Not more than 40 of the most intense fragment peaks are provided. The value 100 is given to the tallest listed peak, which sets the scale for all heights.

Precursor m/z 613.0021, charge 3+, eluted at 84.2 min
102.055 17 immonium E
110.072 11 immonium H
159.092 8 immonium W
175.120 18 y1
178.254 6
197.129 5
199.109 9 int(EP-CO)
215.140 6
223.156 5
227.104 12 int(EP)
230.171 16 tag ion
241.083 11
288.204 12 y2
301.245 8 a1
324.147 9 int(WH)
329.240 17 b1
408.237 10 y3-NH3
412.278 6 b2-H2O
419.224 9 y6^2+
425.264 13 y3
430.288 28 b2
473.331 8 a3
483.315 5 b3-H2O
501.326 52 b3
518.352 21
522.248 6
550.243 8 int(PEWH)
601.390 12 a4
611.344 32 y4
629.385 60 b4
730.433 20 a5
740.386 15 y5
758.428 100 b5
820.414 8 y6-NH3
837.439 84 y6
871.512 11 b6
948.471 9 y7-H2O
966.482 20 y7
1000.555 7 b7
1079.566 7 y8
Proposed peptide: [TMT6plex]-VTAQEIEPEWHIR (0.99)
Elemental formula: C80[13C]4H130N21[15N]O24
Error: +6.1 ppm
Explained intensity: 92%
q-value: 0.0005
Protein: Ribonucleoside-diphosphate reductase (Dhaf_0267, B8G0R6)
Residues: 875-887
Taxon: Desulfitobacterium hafniense
Observed mass: 1835.984 Da
Order not fixed by the main ion series: none

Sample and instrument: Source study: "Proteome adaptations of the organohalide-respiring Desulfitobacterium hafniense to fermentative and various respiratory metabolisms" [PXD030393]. Source organism: Desulfitobacterium hafniense DCB-2. Recorded for this sample: strain: DCB-2; material: cells; extract: OFF-Gel peptide fraction; fraction: 03. Digestion was done with trypsin. For these measurements the instrument was Orbitrap Fusion Lumos and fragmentation was done by HCD.